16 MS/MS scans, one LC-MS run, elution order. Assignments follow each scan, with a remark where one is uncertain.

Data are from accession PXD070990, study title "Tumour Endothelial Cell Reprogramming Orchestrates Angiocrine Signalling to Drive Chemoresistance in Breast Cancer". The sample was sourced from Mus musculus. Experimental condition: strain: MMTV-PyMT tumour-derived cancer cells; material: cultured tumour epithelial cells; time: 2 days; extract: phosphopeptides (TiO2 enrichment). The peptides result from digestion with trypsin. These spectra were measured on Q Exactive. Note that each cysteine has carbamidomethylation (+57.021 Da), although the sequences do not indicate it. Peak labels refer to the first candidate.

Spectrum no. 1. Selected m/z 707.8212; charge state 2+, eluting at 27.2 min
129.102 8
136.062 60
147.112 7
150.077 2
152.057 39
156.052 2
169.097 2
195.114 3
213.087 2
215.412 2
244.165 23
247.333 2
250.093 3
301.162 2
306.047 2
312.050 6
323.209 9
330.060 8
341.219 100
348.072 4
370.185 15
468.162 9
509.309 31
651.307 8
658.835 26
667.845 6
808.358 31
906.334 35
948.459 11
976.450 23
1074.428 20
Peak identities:
m/z 147.11: y1 +K
m/z 244.17: y2 +P
m/z 341.22: y3 +P
m/z 509.31: y5 +PA
m/z 301.16: b3 +SGR
m/z 468.16: b4 +S(ph)
m/z 906.33: b8
m/z 1074.43: b10 +PA
m/z 129.10: y1-H2O
m/z 323.21: y3-H2O
m/z 370.19: b4-H3PO4
m/z 808.36: b8-H3PO4
m/z 976.45: b10-H3PO4
m/z 658.84: precursor-H3PO4 2+
m/z 169.10: internal-PA
m/z 195.11: internal-PP
m/z 213.09: internal-PD
Candidate: SGRS(ph)PEPDPAPPK
P(correct): 0.98
Other possibilities: none

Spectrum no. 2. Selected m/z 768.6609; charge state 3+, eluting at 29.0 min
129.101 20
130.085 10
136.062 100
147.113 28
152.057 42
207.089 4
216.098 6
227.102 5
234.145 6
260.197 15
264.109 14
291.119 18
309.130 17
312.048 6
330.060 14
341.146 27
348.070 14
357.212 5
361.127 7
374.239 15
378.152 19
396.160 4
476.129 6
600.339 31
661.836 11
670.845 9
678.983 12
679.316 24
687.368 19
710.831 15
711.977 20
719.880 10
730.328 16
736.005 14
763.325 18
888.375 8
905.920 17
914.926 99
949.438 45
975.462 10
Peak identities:
m/z 147.11: y1 +K
m/z 260.20: y2 +I
m/z 374.24: y3 +N
m/z 600.34: y5 +PE
m/z 687.37: y6 +S
m/z 975.46: y8 +CQ
m/z 914.93: y16 2+
m/z 309.13: b3 +NGH
m/z 476.13: b4 +S(ph)
m/z 129.10: y1-H2O
m/z 130.09: y1-NH3
m/z 357.21: y3-NH3
m/z 905.92: y16-H2O 2+
m/z 949.44: y17-H3PO4 2+
m/z 291.12: b3-H2O
m/z 378.15: b4-H3PO4
m/z 736.01: precursor-H3PO4 3+
m/z 216.10: internal-QS
m/z 227.10: internal-PE
m/z 341.15: internal-PEN
Candidate: NGHS(ph)PERPTASDCQSPENIK
P(correct): 0.90
Other possibilities: none

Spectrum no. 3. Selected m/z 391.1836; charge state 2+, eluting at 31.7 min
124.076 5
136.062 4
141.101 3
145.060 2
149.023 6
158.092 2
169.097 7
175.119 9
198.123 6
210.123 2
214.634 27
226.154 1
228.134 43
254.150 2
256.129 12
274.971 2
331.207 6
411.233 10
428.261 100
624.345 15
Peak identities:
m/z 175.12: y1 +R
m/z 331.21: y3 +GV
m/z 428.26: y4 +P
m/z 214.63: y4 2+
m/z 158.09: y1-NH3
m/z 411.23: y4-NH3
m/z 256.13: b3-H3PO4
m/z 254.15: internal-VPG
Candidate: SS(ph)VPGVR
P(correct): 0.50
Other possibilities: S(ph)SVPGVR - 0.40

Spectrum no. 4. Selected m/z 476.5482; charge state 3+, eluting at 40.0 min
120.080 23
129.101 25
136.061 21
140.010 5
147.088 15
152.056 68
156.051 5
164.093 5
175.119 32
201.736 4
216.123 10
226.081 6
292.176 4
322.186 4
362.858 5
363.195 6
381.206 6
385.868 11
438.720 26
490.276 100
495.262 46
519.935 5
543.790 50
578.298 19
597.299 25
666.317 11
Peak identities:
m/z 175.12: y1 +R
m/z 322.19: y2 +F
m/z 490.28: y4 +PA
m/z 381.21: y6 2+ +RD
m/z 438.72: y7 2+ +D
m/z 495.26: y8 2+ +L
m/z 543.79: y9 2+ +P
m/z 362.86: y9 3+
m/z 578.30: y10-H3PO4 2+
m/z 597.30: internal-PLDRD
m/z 120.08: Imm-F
m/z 363.20: y9 3+ M+1
Candidate: SSS(ph)PLDRDPAFR
P(correct): 0.95
Other possibilities: none

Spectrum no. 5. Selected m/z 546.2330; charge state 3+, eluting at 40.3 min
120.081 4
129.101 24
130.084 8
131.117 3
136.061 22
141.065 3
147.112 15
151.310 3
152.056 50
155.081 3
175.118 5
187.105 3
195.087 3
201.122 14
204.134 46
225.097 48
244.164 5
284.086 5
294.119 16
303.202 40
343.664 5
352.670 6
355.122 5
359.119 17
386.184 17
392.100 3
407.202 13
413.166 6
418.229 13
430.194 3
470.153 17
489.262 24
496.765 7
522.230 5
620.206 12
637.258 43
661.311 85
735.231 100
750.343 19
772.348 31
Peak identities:
m/z 147.11: y1 +K
m/z 204.13: y2 +G
m/z 303.20: y3 +V
m/z 418.23: y4 +D
m/z 489.26: y5 +A
m/z 661.31: y7 +GD
m/z 225.10: b2 +SH
m/z 392.10: b3 +S(ph)
m/z 620.21: b5 +LD
m/z 735.23: b6 +D
m/z 129.10: y1-H2O
m/z 130.08: y1-NH3
m/z 187.11: y2-NH3
m/z 772.35: y8-NH3
m/z 386.18: y8-H2O 2+
m/z 294.12: b3-H3PO4
m/z 407.20: b4-H3PO4
m/z 522.23: b5-H3PO4
m/z 637.26: b6-H3PO4
m/z 359.12: b6-H2O 2+
m/z 750.34: b7-H3PO4
Candidate: SHS(ph)LDDLQGDADVGK
P(correct): 0.95
Other possibilities: none

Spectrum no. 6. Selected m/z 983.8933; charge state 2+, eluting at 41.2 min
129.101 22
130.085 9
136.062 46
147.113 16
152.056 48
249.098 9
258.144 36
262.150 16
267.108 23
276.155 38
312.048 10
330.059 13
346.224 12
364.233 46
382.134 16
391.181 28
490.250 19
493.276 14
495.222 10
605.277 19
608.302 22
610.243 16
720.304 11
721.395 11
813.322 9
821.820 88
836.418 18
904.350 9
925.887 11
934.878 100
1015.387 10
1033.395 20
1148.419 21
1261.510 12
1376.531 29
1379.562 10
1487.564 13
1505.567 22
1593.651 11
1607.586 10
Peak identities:
m/z 147.11: y1 +K
m/z 276.16: y2 +E
m/z 391.18: y3 +D
m/z 490.25: y4 +V
m/z 605.28: y5 +D
m/z 720.30: y6 +D
m/z 364.23: b3 +LLH
m/z 493.28: b4 +E
m/z 608.30: b5 +D
m/z 836.42: b7 +LD
m/z 129.10: y1-H2O
m/z 130.09: y1-NH3
m/z 258.14: y2-H2O
m/z 904.35: y8-H3PO4
m/z 1033.40: y9-H3PO4
m/z 1148.42: y10-H3PO4
m/z 1261.51: y11-H3PO4
m/z 1376.53: y12-H3PO4
m/z 1505.57: y13-H3PO4
m/z 821.82: y14-H3PO4 2+
m/z 346.22: b3-H2O
m/z 1379.56: b12-H3PO4
m/z 1593.65: b14-H3PO4
m/z 249.10: internal-HE-H2O
m/z 267.11: internal-HE
m/z 382.13: internal-HED
m/z 495.22: internal-LHED
Candidate: LLHEDLDES(ph)DDDVDEK
P(correct): 0.99
Other possibilities: none

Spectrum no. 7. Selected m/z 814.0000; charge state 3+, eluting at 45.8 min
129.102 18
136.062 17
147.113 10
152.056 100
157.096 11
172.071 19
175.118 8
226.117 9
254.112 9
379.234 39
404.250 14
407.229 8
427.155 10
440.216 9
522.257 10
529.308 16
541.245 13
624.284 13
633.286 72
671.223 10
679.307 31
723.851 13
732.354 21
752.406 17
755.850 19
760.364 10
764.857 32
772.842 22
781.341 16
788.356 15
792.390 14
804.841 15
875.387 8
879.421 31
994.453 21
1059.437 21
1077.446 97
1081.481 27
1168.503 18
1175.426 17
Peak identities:
m/z 147.11: y1 +K
m/z 404.25: y3 +KE
m/z 679.31: y5 +CD
m/z 792.39: y6 +L
m/z 879.42: y7 +S
m/z 440.22: y7 2+
m/z 994.45: y8 +D
m/z 1081.48: y9 +S
m/z 541.25: y9 2+
m/z 1168.50: y10 +S
m/z 633.29: y11 2+ +P
m/z 1175.43: b10
m/z 129.10: y1-H2O
m/z 624.28: y11-H2O 2+
m/z 407.23: b4-H3PO4
m/z 522.26: b5-H3PO4
m/z 788.36: b7-H3PO4
m/z 875.39: b8-H3PO4
m/z 1077.45: b10-H3PO4
m/z 781.34: precursor-H3PO4 3+
m/z 427.16: internal-HSSD
Candidate: (pyro)-QLS(ph)LDEHSSDPSSDSLCDKEK
P(correct): 0.85
Other possibilities: (pyro)-QLSLDEHS(ph)SDPSSDSLCDKEK - 0.10

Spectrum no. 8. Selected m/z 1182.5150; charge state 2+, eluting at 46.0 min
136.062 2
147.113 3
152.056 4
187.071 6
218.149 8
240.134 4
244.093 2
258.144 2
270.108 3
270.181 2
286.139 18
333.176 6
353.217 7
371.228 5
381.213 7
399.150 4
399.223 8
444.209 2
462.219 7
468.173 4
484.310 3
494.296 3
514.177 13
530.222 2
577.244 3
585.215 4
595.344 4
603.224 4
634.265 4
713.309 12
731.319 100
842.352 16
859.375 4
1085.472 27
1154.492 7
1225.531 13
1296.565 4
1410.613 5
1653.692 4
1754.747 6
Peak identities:
m/z 147.11: y1 +K
m/z 218.15: y2 +A
m/z 333.18: y3 +D
m/z 462.22: y4 +E
m/z 577.24: y5 +D
m/z 634.27: y6 +G
m/z 731.32: y7 +P
m/z 859.38: y8 +Q
m/z 1085.47: y10 +PE
m/z 187.07: b2 +EG
m/z 286.14: b3 +V
m/z 399.22: b4 +I
m/z 444.21: y4-H2O
m/z 713.31: y7-H2O
m/z 842.35: y8-NH3
m/z 1154.49: y11-H3PO4
m/z 1225.53: y12-H3PO4
m/z 1296.57: y13-H3PO4
m/z 1410.61: y14-H3PO4
m/z 1653.69: y16-H3PO4
m/z 1754.75: y17-H3PO4
m/z 381.21: b4-H2O
m/z 494.30: b5-H2O
m/z 595.34: b6-H2O
m/z 258.14: a3
m/z 371.23: a4
m/z 244.09: internal-NE
m/z 270.11: internal-PGD
m/z 270.18: internal-GVI
m/z 399.15: internal-PGDE
m/z 514.18: internal-PGDED
m/z 585.22: internal-PGDEDA
Candidate: EGVILTNENAAS(ph)PEQPGDEDAK
P(correct): 0.99
Other possibilities: none

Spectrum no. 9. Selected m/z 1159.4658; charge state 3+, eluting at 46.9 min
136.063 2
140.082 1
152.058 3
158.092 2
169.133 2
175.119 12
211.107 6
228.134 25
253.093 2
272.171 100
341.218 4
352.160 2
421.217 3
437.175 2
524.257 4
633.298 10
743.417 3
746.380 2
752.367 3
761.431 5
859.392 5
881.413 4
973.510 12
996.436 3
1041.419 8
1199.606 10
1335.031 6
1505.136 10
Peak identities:
m/z 175.12: y1 +R
m/z 272.17: y2 +P
m/z 524.26: y4 +HD
m/z 752.37: y6 +EV
m/z 881.41: y7 +E
m/z 996.44: y8 +D
m/z 228.13: b2 +VQ
m/z 341.22: b3 +I
m/z 761.43: b7
m/z 973.51: b9 +PD
m/z 1199.61: b11 +PE
m/z 158.09: y1-NH3
m/z 211.11: b2-NH3
m/z 743.42: b7-H2O
m/z 253.09: internal-HD
m/z 352.16: internal-VHD
m/z 421.22: internal-PVSH
m/z 437.18: internal-SHPD
m/z 633.30: internal-PVSHPD
Candidate: VQIPVSHPDPEPVS(ph)DNEDDS(ph)YDEEVHDPR
P(correct): 0.60
Other possibilities: VQIPVSHPDPEPVS(ph)DNEDDSY(ph)DEEVHDPR - 0.15; VQIPVSHPDPEPVSDNEDDS(ph)Y(ph)DEEVHDPR - 0.15

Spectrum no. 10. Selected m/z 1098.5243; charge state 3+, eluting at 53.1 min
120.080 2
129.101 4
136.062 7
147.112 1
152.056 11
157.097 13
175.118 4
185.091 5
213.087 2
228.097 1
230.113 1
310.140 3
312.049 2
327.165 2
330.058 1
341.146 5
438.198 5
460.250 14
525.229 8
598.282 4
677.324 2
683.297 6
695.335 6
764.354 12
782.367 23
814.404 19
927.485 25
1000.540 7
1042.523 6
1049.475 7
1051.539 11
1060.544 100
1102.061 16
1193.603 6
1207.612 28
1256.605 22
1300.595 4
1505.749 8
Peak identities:
m/z 175.12: y1 +R
m/z 460.25: y4 +PTS
m/z 814.40: y7 +PQE
m/z 927.49: y8 +L
m/z 1300.60: y11 +EED
m/z 1060.54: y19 2+
m/z 1256.61: y22 2+ +PNT(ph)
m/z 185.09: b2 +SP
m/z 525.23: b5 +PDQ
m/z 683.30: b7 +SA
m/z 782.37: b8 +V
m/z 1051.54: y19-H2O 2+
m/z 1102.06: y20-H3PO4 2+
m/z 1207.61: y22-H3PO4 2+
m/z 764.35: b8-H2O
m/z 157.10: a2
m/z 213.09: internal-PD
m/z 310.14: internal-PPD
m/z 341.15: internal-PDQ
m/z 438.20: internal-PPDQ
m/z 598.28: internal-PDQSAV
Candidate: SPPDQSAVPNT(ph)PPSTPVKLEEDLPQEPTSR
P(correct): 0.70
Other possibilities: SPPDQSAVPNTPPST(ph)PVKLEEDLPQEPTSR - 0.10; SPPDQSAVPNTPPS(ph)TPVKLEEDLPQEPTSR - 0.05

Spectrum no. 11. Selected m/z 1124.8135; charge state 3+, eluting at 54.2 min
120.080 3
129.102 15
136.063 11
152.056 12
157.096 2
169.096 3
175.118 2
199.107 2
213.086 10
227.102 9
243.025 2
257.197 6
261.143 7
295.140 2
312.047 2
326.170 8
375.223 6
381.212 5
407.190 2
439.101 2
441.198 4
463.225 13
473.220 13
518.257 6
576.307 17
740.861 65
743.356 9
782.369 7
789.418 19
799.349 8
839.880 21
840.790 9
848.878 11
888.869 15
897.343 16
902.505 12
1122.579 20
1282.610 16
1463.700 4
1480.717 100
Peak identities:
m/z 175.12: y1 +R
m/z 463.23: y4 +SNS
m/z 576.31: y5 +L
m/z 789.42: y7 +NV
m/z 902.51: y8 +L
m/z 1122.58: y10 +GY
m/z 1282.61: y11 +C
m/z 1480.72: y13 +PT
m/z 740.86: y13 2+
m/z 257.20: b2 +KK
m/z 129.10: b2 2+
m/z 1463.70: y13-NH3
m/z 199.11: internal-PT
m/z 441.20: internal-EDVP
Candidate: KKPS(ph)TDEQTSS(ph)AEEDVPTCGYLNVLSNSR
P(correct): 0.20
Other possibilities: KKPS(ph)TDEQTS(ph)SAEEDVPTCGYLNVLSNSR - 0.15; KKPSTDEQTS(ph)S(ph)AEEDVPTCGYLNVLSNSR - 0.10; KKPS(ph)TDEQT(ph)SSAEEDVPTCGYLNVLSNSR - 0.05

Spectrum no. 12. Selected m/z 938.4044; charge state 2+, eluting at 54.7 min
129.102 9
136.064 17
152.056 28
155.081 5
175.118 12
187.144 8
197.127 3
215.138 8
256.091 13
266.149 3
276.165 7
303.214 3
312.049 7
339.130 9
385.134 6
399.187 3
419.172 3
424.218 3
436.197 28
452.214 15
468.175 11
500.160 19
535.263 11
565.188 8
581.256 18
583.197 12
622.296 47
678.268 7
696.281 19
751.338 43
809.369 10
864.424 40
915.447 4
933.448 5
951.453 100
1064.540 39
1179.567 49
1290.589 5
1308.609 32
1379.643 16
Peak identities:
m/z 175.12: y1 +R
m/z 276.17: y2 +T
m/z 436.20: y3 +C
m/z 535.26: y4 +V
m/z 622.30: y5 +S
m/z 751.34: y6 +E
m/z 864.42: y7 +L
m/z 951.45: y8 +S
m/z 1064.54: y9 +L
m/z 1179.57: y10 +D
m/z 1308.61: y11 +E
m/z 1379.64: y12 +A
m/z 215.14: b2 +LT
m/z 419.17: y3-NH3
m/z 933.45: y8-H2O
m/z 1290.59: y11-H2O
m/z 197.13: b2-H2O
m/z 399.19: b4-H3PO4
m/z 187.14: a2
Candidate: LTS(ph)DAEDLSLESVCTR
P(correct): 0.90
Other possibilities: LT(ph)SDAEDLSLESVCTR - 0.05

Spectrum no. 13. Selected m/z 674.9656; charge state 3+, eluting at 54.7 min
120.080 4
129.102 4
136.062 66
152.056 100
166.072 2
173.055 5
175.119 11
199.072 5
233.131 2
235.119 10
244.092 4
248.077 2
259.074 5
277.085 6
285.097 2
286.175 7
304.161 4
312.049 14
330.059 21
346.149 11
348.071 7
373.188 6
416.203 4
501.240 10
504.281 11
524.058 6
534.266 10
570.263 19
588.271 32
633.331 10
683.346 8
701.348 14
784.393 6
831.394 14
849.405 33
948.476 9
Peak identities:
m/z 175.12: y1 +R
m/z 304.16: y2 +E
m/z 235.12: b2 +HP
m/z 534.27: b5 +EGI
m/z 633.33: b6 +V
m/z 849.41: b8 +SE
m/z 948.48: b9 +V
m/z 501.24: y4-H3PO4
m/z 588.27: y5-H3PO4
m/z 701.35: y6-H3PO4
m/z 346.15: b3-H2O
m/z 831.39: b8-H2O
m/z 416.20: b8-H2O 2+
Candidate: HPEGIVSEVEM(ox)LSS(ph)QER
P(correct): 0.90
Other possibilities: HPEGIVSEVEM(ox)LS(ph)SQER - 0.10

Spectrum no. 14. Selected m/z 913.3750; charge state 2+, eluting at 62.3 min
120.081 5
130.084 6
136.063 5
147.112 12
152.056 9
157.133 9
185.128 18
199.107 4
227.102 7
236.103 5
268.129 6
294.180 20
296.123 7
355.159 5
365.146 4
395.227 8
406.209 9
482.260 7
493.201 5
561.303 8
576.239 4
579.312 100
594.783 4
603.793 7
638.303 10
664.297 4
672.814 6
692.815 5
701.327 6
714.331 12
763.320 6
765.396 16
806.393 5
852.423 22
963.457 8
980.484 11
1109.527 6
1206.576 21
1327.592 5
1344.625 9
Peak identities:
m/z 147.11: y1 +K
m/z 294.18: y2 +F
m/z 395.23: y3 +T
m/z 482.26: y4 +S
m/z 579.31: y5 +P
m/z 765.40: y6 +W
m/z 852.42: y7 +S
m/z 980.48: y8 +Q
m/z 1109.53: y9 +E
m/z 1206.58: y10 +P
m/z 603.79: y10 2+
m/z 185.13: b2 +LA
m/z 130.08: y1-NH3
m/z 561.30: y5-H2O
m/z 963.46: y8-NH3
m/z 594.78: y10-H2O 2+
m/z 638.30: y11-H3PO4 2+
m/z 157.13: a2
m/z 199.11: internal-PE-CO
m/z 227.10: internal-PE
m/z 355.16: internal-PEQ
m/z 120.08: Imm-F
Candidate: LATS(ph)S(ph)PEQSWPSTFK
P(correct): 0.60
Other possibilities: LAT(ph)SS(ph)PEQSWPSTFK - 0.35

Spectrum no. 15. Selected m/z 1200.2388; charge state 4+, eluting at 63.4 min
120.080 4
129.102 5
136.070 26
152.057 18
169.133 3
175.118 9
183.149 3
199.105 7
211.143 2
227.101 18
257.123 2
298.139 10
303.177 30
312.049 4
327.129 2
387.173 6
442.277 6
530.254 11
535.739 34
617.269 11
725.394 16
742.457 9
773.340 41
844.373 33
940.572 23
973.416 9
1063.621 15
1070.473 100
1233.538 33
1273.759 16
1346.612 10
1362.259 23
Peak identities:
m/z 175.12: y1 +R
m/z 303.18: y2 +Q
m/z 773.34: y6
m/z 387.17: y6 2+
m/z 844.37: y7 +A
m/z 973.42: y8 +E
m/z 1070.47: y9 +P
m/z 535.74: y9 2+
m/z 1233.54: y10 +Y
m/z 617.27: y10 2+
m/z 1346.61: y11 +I
m/z 199.11: internal-PE-CO
m/z 227.10: internal-PE
m/z 257.12: internal-QQ
m/z 298.14: internal-PEA
m/z 327.13: internal-DPN
m/z 120.08: Imm-F
Candidate: DNECDS(ph)DAENEQNHDPNVEEFLQQQDTAVIYPEAPEEDQR
P(correct): 0.40
Other possibilities: DNECDSDAENEQNHDPNVEEFLQQQDT(ph)AVIYPEAPEEDQR - 0.15

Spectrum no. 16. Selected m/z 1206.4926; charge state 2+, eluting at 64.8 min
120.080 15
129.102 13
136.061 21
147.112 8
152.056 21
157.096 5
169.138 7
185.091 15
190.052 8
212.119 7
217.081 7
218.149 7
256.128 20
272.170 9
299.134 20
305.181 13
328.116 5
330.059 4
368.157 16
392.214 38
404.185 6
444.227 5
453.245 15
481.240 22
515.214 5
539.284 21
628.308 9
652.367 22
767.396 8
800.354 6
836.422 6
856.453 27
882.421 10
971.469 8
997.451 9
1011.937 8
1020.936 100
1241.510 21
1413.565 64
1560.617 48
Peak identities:
m/z 147.11: y1 +K
m/z 218.15: y2 +A
m/z 305.18: y3 +S
m/z 392.21: y4 +S
m/z 539.28: y5 +F
m/z 652.37: y6 +L
m/z 767.40: y7 +D
m/z 882.42: y8 +D
m/z 997.45: y9 +D
m/z 1241.51: y11 +DE
m/z 1413.57: y13 +GD
m/z 1560.62: y14 +F
m/z 129.10: y1-H2O
m/z 1020.94: y20-H3PO4 2+
m/z 256.13: b3-H2O
m/z 120.08: Imm-F
Candidate: SSVPS(ph)GGSLFGDDEDDDLFSSAK
P(correct): 0.60
Other possibilities: SSVPSGGS(ph)LFGDDEDDDLFSSAK - 0.35